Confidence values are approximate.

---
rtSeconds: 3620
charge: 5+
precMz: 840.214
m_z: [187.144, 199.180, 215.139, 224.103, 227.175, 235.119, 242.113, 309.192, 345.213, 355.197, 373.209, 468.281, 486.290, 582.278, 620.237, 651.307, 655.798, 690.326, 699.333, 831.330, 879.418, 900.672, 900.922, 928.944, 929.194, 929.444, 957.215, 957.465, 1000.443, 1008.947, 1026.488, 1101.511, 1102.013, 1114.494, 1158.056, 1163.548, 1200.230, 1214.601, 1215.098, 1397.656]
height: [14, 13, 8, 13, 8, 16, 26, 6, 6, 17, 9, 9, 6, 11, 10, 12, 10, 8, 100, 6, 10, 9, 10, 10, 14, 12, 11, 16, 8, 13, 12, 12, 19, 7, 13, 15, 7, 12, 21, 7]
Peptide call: GTTILISLTSVLHDNKEFPNPEMFDPHHFLDEGGNFK (very likely, 90%)
Chemical formula: C190H282N48O58S | Calculated mass: 4196.0313 Da | Share of listed intensity explained: 64% | Backbone bonds with an ion: 10 of 36 | Source protein: Cytochrome P450 2C9 (CYP2C9, P11712) | Location: 384-420 | Taxon: Homo sapiens
Peak identities: [(651.307, "y6"), (879.418, "y8"), (1026.488, "y9"), (1163.548, "y10"), (582.278, "y10++"), (1397.656, "y12"), (699.333, "y12++"), (1008.947, "y17++"), (1114.494, "y19++"), (1200.230, "y31+++"), (373.209, "b4"), (486.290, "b5"), (690.326, "y12-H2O++"), (1000.443, "y17-NH3++"), (242.113, "b3-H2O"), (355.197, "b4-H2O"), (468.281, "b5-H2O"), (345.213, "a4"), (187.144, "int TI-CO"), (199.180, "int IL-CO"), (215.139, "int TI"), (227.175, "int IL"), (235.119, "int PH"), (620.237, "int PEMFD")]

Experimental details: The analysed material came from Homo sapiens. The peptides come from proteins digested with trypsin. Which fragmentation method? HCD.